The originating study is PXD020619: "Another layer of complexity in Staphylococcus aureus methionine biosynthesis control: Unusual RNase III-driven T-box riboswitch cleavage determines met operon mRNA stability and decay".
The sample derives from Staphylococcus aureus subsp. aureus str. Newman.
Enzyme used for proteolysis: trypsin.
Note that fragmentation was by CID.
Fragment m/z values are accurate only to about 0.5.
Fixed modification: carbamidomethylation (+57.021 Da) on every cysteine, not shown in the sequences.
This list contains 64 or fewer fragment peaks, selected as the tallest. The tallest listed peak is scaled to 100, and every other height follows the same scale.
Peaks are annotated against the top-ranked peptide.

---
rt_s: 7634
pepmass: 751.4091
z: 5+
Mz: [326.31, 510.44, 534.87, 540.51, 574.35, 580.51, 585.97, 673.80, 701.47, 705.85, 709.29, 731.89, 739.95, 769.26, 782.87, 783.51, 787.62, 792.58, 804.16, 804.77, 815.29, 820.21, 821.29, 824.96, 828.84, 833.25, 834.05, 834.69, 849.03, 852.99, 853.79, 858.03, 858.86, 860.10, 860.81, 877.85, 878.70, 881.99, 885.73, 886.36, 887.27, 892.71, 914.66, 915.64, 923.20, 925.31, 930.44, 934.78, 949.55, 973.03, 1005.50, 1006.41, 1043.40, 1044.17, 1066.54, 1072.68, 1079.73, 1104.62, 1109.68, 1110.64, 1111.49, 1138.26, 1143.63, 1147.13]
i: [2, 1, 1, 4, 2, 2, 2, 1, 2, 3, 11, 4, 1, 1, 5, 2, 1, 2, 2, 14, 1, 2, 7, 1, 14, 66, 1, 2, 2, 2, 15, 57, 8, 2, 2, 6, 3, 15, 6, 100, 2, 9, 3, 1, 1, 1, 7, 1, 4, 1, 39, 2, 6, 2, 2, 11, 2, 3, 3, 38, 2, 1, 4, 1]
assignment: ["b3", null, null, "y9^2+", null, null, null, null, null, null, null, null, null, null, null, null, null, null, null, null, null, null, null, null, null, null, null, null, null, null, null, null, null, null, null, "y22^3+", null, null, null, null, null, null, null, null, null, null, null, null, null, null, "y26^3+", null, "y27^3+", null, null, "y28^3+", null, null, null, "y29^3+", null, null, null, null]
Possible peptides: {"VILVNSNPATIMTDK[+8.0142]EIADK[+8.0142]VYIEPLTHDFIAR[+10.0083]": 0.75}
Measured neutral mass: 3752.009 Da